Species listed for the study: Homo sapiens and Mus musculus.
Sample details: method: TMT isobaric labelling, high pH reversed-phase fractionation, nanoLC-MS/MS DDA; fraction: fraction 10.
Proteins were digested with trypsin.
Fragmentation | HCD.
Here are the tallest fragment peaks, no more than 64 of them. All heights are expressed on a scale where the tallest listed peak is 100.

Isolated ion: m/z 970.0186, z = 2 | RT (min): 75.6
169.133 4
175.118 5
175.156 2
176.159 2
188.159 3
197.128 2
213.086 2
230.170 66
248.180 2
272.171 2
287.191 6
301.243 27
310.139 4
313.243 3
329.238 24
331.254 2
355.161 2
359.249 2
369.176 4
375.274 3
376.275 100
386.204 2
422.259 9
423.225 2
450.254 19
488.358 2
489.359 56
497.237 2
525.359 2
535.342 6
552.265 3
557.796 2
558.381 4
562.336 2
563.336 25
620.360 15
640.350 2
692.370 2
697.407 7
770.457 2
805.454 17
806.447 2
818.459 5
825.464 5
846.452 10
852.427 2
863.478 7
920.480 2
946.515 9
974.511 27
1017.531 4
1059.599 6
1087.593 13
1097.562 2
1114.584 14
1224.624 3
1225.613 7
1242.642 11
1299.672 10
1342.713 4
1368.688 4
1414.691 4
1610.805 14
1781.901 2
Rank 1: [TMT6plex]-VPVGDQPPDIEFQIR (90%)
Modifications: a TMT 6/10/11-plex tag on the N-terminus
Elemental formula: C85[13C]4H140N21[15N]O26
Calculated monoisotopic mass: 1938.0414 Da
Explained intensity: 38%
Cleavages seen: 9 of 14
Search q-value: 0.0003
Neutral mass: 1938.023 Da
Fragment matches: 175.12 (y1); 692.37 (y5); 805.45 (y6); 920.48 (y7); 1017.53 (y8); 1114.58 (y9); 557.80 (y9^2); 1242.64 (y10); 1414.69 (y12); 1610.81 (y14); 329.24 (b1); 525.36 (b3); 697.41 (b5); 825.46 (b6); 1097.56 (y9-NH3); 1224.62 (y10-H2O); 1225.61 (y10-NH3); 301.24 (a1); 310.14 (int. PPD); 369.18 (int. PVGD); 423.23 (int. PPDI); 497.24 (int. PVGDQ); 552.27 (int. PPDIE); 230.17 (whole tag)